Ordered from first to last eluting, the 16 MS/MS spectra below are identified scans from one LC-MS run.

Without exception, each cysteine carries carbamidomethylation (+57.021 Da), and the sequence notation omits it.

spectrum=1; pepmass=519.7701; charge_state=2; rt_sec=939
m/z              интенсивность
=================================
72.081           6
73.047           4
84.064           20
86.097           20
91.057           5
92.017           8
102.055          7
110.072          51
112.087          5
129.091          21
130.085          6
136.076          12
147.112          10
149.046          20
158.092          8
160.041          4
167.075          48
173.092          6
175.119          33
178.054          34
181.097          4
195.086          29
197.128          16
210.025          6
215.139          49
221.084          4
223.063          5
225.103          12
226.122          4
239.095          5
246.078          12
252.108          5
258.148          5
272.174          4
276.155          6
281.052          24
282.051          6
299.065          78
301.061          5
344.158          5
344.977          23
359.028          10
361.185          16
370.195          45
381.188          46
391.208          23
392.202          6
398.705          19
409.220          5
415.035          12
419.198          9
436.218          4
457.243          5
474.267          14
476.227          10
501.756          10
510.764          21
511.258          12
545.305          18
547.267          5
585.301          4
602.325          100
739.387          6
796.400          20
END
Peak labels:
| m/z | ion |
|---|---|
| 175.119 | y1 +R |
| 361.185 | y3 +GE |
| 474.267 | y4 +L |
| 545.305 | y5 +A |
| 602.325 | y6 +G |
| 739.387 | y7 +H |
| 370.195 | y7++ |
| 796.400 | y8 +G |
| 398.705 | y8++ |
| 158.092 | y1-NH3 |
| 344.158 | y3-NH3 |
| 457.243 | y4-NH3 |
| 585.301 | y6-NH3 |
| 419.198 | b4-H2O |
| 476.227 | b5-H2O |
| 547.267 | b6-H2O |
| 102.055 | a1 |
| 215.139 | a2 |
| 510.764 | precursor-H2O++ |
| 511.258 | precursor-NH3++ |
| 195.086 | int(GH) |
| 252.108 | int(GHG) |
| 86.097 | imm. L/I |
| 110.072 | imm. H |
| 112.087 | imm. R-NH3 |
Sequences that fit: {"EIGHGALGER": "very high"}
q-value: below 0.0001
Organism: Streptococcus pneumoniae

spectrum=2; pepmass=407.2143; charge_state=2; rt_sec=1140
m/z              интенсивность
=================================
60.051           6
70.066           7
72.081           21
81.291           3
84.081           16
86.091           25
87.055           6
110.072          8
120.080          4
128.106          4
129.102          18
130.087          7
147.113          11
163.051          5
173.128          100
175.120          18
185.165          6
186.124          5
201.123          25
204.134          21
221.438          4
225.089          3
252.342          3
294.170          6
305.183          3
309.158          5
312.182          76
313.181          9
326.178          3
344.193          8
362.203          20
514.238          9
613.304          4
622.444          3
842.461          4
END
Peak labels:
| m/z | ion |
|---|---|
| 175.120 | y1 +R |
| 312.182 | y2 +H |
| 514.238 | y4 +SD |
| 613.304 | y5 +V |
| 201.123 | b2 +SL |
| 294.170 | y2-H2O |
| 173.128 | a2 |
| 72.081 | imm. V |
| 110.072 | imm. H |
Sequences that fit: {"SLVSDHR": "high"}
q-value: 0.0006
Organism: Streptococcus pneumoniae

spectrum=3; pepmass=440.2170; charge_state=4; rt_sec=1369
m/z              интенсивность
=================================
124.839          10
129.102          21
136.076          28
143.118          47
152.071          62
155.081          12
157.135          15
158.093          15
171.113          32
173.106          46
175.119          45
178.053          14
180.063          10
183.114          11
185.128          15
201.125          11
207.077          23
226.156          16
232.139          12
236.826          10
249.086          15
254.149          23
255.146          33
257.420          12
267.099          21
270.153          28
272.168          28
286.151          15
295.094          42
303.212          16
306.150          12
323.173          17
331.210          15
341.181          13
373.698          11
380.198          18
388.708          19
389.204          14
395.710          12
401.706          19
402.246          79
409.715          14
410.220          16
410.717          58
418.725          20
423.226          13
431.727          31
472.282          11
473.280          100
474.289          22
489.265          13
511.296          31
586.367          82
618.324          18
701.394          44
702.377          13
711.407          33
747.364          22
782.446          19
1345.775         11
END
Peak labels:
| m/z | ion |
|---|---|
| 175.119 | y1 +R |
| 303.212 | y2 +K |
| 618.324 | y5 +EGE |
| 747.364 | y6 +E |
| 185.128 | b2 +LA |
| 158.093 | y1-NH3 |
| 157.135 | a2 |
Sequences that fit: {"LAEFGHNELEEGEKR": "high"}
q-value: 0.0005
Organism: Streptococcus pneumoniae

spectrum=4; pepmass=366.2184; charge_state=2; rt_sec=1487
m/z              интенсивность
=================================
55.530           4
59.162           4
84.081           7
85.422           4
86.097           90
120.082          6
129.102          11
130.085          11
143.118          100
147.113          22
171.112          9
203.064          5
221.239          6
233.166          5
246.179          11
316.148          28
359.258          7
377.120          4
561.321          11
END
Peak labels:
| m/z | ion |
|---|---|
| 147.113 | y1 +K |
| 246.179 | y2 +V |
| 359.258 | y3 +L |
| 561.321 | y5 +SD |
| 171.112 | b2 +GL |
| 129.102 | y1-H2O |
| 130.085 | y1-NH3 |
| 143.118 | a2 |
| 203.064 | int(SD) |
| 316.148 | int(LSD) |
| 84.081 | imm. K-NH3 |
| 86.097 | imm. L/I |
Sequences that fit: {"GLSDLVK": "high"}
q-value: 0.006
Organism: Streptococcus pneumoniae

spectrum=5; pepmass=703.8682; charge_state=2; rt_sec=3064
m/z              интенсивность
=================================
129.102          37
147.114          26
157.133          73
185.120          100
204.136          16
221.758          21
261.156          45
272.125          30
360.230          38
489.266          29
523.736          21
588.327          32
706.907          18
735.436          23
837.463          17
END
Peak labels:
| m/z | ion |
|---|---|
| 147.114 | y1 +K |
| 261.156 | y2 +N |
| 360.230 | y3 +V |
| 489.266 | y4 +E |
| 588.327 | y5 +V |
| 129.102 | y1-H2O |
| 157.133 | a2 |
Sequences that fit: {"IAAGSGNTFVEVNK": "high"}
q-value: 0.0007
Organism: Streptococcus pneumoniae

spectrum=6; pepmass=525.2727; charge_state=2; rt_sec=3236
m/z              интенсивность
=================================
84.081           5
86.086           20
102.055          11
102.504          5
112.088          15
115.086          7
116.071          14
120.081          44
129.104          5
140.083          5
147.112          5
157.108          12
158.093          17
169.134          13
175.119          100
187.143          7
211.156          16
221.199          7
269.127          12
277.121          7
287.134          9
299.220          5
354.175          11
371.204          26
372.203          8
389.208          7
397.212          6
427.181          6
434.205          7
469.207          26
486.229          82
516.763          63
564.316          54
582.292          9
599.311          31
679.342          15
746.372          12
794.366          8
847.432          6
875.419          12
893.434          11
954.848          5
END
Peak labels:
| m/z | ion |
|---|---|
| 175.119 | y1 +R |
| 564.316 | y4 +IFE |
| 679.342 | y5 +D |
| 794.366 | y6 +D |
| 893.434 | y7 +V |
| 371.204 | b3 +RVD |
| 486.229 | b4 +D |
| 599.311 | b5 +I |
| 746.372 | b6 +F |
| 875.419 | b7 +E |
| 157.108 | y1-H2O |
| 158.093 | y1-NH3 |
| 287.134 | y2-NH3 |
| 434.205 | y3-NH3 |
| 354.175 | b3-NH3 |
| 469.207 | b4-NH3 |
| 582.292 | b5-NH3 |
| 847.432 | a7 |
| 516.763 | precursor-NH3++ |
| 102.055 | imm. E |
| 112.088 | imm. R-NH3 |
| 120.081 | imm. F |
Sequences that fit: {"RVDDIFER": "very high"}
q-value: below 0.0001
Organism: Streptococcus pneumoniae

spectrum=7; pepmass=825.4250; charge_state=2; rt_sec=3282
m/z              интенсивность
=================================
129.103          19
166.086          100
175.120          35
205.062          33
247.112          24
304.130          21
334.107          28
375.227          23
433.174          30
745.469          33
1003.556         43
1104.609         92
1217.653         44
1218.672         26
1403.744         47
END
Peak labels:
| m/z | ion |
|---|---|
| 175.120 | y1 +R |
| 745.469 | y6 |
| 1003.556 | y8 +EE |
| 1104.609 | y9 +T |
| 1217.653 | y10 +I |
| 1403.744 | y12 +GE |
| 247.112 | b2 +VM(+15.99) |
| 304.130 | b3 +G |
| 433.174 | b4 +E |
| 334.107 | int(M(+15.99)GE) |
Sequences that fit: {"VM(+15.99)GEITEEKLETVR": "very high"}
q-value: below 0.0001
Organism: Streptococcus pneumoniae

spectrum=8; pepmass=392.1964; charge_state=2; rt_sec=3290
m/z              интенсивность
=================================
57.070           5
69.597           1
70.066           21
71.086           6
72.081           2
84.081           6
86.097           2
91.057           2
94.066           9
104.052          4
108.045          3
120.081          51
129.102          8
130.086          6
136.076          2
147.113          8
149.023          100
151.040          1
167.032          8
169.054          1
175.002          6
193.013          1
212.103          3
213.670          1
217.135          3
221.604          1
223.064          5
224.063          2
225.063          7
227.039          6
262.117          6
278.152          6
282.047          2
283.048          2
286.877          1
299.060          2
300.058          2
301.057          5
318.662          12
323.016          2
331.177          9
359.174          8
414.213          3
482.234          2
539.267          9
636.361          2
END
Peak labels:
| m/z | ion |
|---|---|
| 147.113 | y1 +K |
| 278.152 | y2 +M |
| 482.234 | y4 +GF |
| 539.267 | y5 +G |
| 318.662 | y6++ +P |
| 359.174 | b4 |
| 129.102 | y1-H2O |
| 130.086 | y1-NH3 |
| 217.135 | a2 |
| 331.177 | a4 |
| 212.103 | int(PGG) |
| 262.117 | int(GGF) |
| 70.066 | imm. P |
| 84.081 | imm. K-NH3 |
| 104.052 | imm. M |
| 120.081 | imm. F |
Sequences that fit: {"FPGGFMK": "very high"}
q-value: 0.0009
Organism: Streptococcus pneumoniae

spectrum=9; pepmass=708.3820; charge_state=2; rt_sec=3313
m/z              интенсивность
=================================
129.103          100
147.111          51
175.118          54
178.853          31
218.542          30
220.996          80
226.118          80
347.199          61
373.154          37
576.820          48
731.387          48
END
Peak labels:
| m/z | ion |
|---|---|
| 147.111 | y1 +K |
| 347.199 | y3 +AE |
| 731.387 | y7 |
| 129.103 | y1-H2O |
| 373.154 | int(PQM(+15.99)) |
Sequences that fit: {"KAPQM(+15.99)IAAELAEK": "high"}
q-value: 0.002
Organism: Streptococcus pneumoniae

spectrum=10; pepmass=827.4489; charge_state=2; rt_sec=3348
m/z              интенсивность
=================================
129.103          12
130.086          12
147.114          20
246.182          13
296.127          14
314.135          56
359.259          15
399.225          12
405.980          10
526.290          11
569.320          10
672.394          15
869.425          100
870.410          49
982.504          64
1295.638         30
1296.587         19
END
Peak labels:
| m/z | ion |
|---|---|
| 147.114 | y1 +K |
| 246.182 | y2 +V |
| 672.394 | y6 |
| 569.320 | b5 |
| 869.425 | b8 +AND |
| 982.504 | b9 +I |
| 1295.638 | b12 +PTD |
| 129.103 | y1-H2O |
| 130.086 | y1-NH3 |
| 296.127 | int(PTD-H2O) |
| 314.135 | int(PTD) |
| 526.290 | int(PTDLV) |
Sequences that fit: {"RVNAQANDIPTDLVK": "high"}
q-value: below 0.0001
Organism: Streptococcus pneumoniae

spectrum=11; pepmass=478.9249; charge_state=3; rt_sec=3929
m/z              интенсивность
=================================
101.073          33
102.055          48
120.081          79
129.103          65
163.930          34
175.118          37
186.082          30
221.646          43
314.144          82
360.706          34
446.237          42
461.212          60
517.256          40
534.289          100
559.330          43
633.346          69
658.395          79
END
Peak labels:
| m/z | ion |
|---|---|
| 534.289 | y5 |
| 633.346 | y6 +V |
| 314.144 | b3 +NAQ |
| 461.212 | b4 +F |
| 129.103 | y1-H2O |
| 517.256 | y5-NH3 |
| 446.237 | int(AQFV) |
| 101.073 | imm. Q |
| 102.055 | imm. E |
| 120.081 | imm. F |
Sequences that fit: {"NAQFVELVNTTAK": "high"}
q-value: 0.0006
Organism: Streptococcus pneumoniae

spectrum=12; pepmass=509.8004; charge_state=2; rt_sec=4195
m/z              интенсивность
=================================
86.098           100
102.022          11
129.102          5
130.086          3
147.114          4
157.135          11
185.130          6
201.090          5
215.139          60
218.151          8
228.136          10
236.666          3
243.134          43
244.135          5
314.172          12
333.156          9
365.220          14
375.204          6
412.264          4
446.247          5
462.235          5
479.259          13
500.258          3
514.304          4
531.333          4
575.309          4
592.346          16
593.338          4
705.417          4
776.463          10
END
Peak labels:
| m/z | ion |
|---|---|
| 147.114 | y1 +K |
| 218.151 | y2 +A |
| 365.220 | y3 +F |
| 479.259 | y4 +N |
| 592.346 | y5 +L |
| 705.417 | y6 +I |
| 776.463 | y7 +A |
| 243.134 | b2 +LE |
| 314.172 | b3 +A |
| 129.102 | y1-H2O |
| 130.086 | y1-NH3 |
| 462.235 | y4-NH3 |
| 575.309 | y5-NH3 |
| 215.139 | a2 |
| 157.135 | int(AI-CO) |
| 185.130 | int(AI) |
| 228.136 | int(LN) |
| 333.156 | int(NFA) |
| 375.204 | int(LNF) |
| 86.098 | imm. L/I |
| 244.135 | b2 isotope |
Sequences that fit: {"LEAILNFAK": "very high"}
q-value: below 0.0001
Organism: Streptococcus pneumoniae

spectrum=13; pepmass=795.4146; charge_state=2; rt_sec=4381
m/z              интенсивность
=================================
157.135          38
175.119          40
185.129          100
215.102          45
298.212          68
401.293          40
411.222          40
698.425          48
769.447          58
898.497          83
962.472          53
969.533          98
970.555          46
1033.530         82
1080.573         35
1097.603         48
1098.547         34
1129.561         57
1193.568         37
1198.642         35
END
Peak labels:
| m/z | ion |
|---|---|
| 175.119 | y1 +R |
| 401.293 | y3 +II |
| 1033.530 | y9 |
| 215.102 | b2 +VD |
| 698.425 | y6-CH4SO |
| 898.497 | y8-CH4SO |
| 969.533 | y9-CH4SO |
| 1198.642 | y11-CH4SO |
| 411.222 | b4-H2O |
Sequences that fit: {"VDLTQAEAVM(+15.99)DIIR": "high"}
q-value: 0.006
Organism: Streptococcus pneumoniae

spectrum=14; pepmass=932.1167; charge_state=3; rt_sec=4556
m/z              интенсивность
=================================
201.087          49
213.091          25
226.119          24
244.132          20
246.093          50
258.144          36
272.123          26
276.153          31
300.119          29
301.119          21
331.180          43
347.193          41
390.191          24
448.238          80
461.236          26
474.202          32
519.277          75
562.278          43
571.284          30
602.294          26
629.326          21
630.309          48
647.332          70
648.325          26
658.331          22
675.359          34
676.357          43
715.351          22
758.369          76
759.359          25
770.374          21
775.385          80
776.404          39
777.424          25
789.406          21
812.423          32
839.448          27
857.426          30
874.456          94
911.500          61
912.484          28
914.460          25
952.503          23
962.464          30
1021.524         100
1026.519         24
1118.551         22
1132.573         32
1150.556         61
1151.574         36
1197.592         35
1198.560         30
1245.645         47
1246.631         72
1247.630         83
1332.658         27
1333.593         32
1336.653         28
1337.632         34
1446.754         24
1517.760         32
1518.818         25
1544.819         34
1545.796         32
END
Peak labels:
| m/z | ion |
|---|---|
| 276.153 | y2 +EK |
| 347.193 | y3 +A |
| 448.238 | y4 +T |
| 519.277 | y5 +A |
| 647.332 | y6 +Q |
| 775.385 | y7 +Q |
| 874.456 | y8 +V |
| 1021.524 | y9 +F |
| 1150.556 | y10 +E |
| 1336.653 | y12 +GE |
| 246.093 | b3 +GMG |
| 474.202 | b5 +ID |
| 602.294 | b6 +K |
| 812.423 | b8 +PI |
| 911.500 | b9 +V |
| 1197.592 | b13 |
| 758.369 | b16++ +FNG |
| 258.144 | y2-H2O |
| 629.326 | y6-H2O |
| 630.309 | y6-NH3 |
| 857.426 | y8-NH3 |
| 1132.573 | y10-H2O |
| 562.278 | b12-NH3++ |
| 201.087 | int(AE) |
Sequences that fit: {"GMGIDKPIVGGDGFNGEEFVQQATAEK": "very high"}
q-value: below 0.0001
Organism: Streptococcus pneumoniae

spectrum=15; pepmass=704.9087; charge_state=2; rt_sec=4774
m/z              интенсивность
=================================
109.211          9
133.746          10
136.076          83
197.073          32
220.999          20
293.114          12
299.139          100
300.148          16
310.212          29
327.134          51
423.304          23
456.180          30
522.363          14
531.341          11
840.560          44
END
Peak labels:
| m/z | ion |
|---|---|
| 531.341 | y5 |
| 840.560 | y8 +PVI |
| 327.134 | b2 +YY |
| 456.180 | b3 +E |
| 299.139 | a2 |
| 293.114 | int(YE) |
| 310.212 | int(IPV) |
| 522.363 | int(PVIIV) |
| 136.076 | imm. Y |
Sequences that fit: {"YYEIPVIIVATK": "high"}
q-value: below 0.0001
Organism: Streptococcus pneumoniae

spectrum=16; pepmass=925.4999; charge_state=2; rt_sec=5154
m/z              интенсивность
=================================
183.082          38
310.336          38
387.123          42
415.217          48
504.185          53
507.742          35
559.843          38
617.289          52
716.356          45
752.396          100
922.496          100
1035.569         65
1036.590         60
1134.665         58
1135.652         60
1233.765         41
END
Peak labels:
| m/z | ion |
|---|---|
| 752.396 | y8 |
| 922.496 | y10 +GI |
| 1035.569 | y11 +I |
| 1134.665 | y12 +V |
| 504.185 | b5 |
| 617.289 | b6 +L |
| 716.356 | b7 +V |
| 415.217 | int(SDVL) |
Sequences that fit: {"SDSDVLVVIGIGGSYLGAK": "high"}
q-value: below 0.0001
Organism: Streptococcus pneumoniae

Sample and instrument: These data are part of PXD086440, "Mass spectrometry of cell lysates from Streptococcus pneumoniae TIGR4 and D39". The study's record names Streptococcus pneumoniae TIGR4 and Streptococcus pneumoniae D39. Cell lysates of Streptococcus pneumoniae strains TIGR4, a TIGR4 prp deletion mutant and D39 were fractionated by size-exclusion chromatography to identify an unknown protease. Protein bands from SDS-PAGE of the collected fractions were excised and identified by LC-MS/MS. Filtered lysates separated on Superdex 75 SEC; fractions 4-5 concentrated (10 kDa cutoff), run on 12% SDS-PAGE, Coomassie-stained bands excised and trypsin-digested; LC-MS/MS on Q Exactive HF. Sample conditions: strain: TIGR4; genotype: wild type; material: cell lysate; extract: size-exclusion fractions 4-5, >10 kDa, SDS-PAGE band. Proteins were digested with trypsin. Instrument used: Q Exactive HF.